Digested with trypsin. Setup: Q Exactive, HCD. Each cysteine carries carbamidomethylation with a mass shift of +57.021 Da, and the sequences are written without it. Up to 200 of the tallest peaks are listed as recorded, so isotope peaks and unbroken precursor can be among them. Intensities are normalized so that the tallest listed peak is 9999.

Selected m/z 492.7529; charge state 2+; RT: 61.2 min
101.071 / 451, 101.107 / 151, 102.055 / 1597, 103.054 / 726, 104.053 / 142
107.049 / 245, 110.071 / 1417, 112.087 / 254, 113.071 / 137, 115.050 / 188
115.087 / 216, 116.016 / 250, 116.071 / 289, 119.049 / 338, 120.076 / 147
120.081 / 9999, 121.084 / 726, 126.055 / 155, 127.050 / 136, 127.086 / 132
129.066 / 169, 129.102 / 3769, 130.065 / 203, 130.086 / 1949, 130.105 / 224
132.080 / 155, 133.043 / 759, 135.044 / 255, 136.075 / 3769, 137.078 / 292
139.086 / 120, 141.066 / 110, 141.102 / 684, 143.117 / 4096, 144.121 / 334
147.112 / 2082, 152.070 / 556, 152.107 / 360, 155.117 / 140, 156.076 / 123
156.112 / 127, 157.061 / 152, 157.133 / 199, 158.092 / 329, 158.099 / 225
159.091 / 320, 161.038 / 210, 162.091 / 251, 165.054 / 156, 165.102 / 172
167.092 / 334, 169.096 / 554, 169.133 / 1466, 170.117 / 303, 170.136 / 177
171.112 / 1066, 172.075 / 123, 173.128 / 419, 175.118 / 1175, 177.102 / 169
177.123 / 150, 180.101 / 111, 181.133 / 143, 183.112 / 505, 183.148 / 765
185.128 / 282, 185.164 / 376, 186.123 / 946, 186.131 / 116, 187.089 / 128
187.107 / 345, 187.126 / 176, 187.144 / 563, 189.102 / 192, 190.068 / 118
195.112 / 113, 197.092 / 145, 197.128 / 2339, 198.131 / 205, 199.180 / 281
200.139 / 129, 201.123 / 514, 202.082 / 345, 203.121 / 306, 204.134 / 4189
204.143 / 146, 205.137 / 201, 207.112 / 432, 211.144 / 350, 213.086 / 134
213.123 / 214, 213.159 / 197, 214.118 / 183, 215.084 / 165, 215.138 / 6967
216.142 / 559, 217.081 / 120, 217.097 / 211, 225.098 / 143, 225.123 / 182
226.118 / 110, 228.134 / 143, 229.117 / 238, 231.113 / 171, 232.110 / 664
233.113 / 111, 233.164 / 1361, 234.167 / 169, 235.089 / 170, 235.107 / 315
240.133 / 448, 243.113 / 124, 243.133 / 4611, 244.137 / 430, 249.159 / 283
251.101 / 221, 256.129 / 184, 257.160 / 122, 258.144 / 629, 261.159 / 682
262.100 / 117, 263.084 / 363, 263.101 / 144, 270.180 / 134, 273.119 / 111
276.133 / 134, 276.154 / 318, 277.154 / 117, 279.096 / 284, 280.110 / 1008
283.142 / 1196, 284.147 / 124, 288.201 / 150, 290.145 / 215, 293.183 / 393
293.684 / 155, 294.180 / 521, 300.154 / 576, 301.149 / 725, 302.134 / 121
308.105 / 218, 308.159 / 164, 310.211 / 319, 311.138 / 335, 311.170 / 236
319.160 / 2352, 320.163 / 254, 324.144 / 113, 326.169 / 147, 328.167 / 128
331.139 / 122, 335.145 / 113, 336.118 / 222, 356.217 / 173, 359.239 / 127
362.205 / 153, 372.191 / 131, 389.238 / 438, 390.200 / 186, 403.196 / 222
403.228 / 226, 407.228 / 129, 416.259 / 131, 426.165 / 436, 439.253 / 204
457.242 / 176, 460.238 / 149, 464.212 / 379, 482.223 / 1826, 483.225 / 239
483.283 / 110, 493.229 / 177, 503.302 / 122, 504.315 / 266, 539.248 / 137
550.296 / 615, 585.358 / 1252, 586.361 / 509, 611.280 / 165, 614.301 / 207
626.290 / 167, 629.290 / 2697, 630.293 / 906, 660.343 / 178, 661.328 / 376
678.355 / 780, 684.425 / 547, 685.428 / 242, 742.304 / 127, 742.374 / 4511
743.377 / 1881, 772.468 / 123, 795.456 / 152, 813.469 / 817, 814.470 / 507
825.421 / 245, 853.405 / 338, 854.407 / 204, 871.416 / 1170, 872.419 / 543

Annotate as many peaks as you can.
imm. K 101.107, imm. E 102.055, imm. F 120.081, imm. F isotope 121.084, y1-H2O 129.102, y1-NH3 130.086, y1-H2O isotope 130.105, imm. Y 136.075, imm. Y isotope 137.078, y1 147.112, y2-H2O 186.123, y2-NH3 187.107, y2 204.134, y2 isotope 205.137, a2 215.138, a2 isotope 216.142, b2-H2O 225.123, IF-CO internal 233.164, IF-CO internal isotope 234.167, b2 243.133, b2 isotope 244.137, YD-CO internal 251.101, IF internal 261.159, YD internal 279.096, FY-CO internal 283.142, FY-CO internal isotope 284.147, y3-H2O 301.149, y3-NH3 302.134, FY internal 311.138, y3 319.160, y3 isotope 320.163, YDG internal 336.118, b3 356.217, EIF-H2O internal 372.191, EIF internal 390.200, FYD internal 426.165, y4-H2O 464.212, y4 482.223, y4 isotope 483.225, IFYD internal 539.248, y5-H2O 611.280, y5 629.290, y5 isotope 630.293, y6 742.374, y6 isotope 743.377, y7-H2O 853.405, y7-H2O isotope 854.407, y7 871.416, y7 isotope 872.419

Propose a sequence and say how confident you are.
1. LEIFYDGK (high)
Further peaks fit a co-eluting peptide: CFQFLDR, 2+, precursor 493.23. Ions: y1 175.118, y2 290.145, b2 308.105, y3 403.228, y4 550.296, y5 678.355, y6 825.421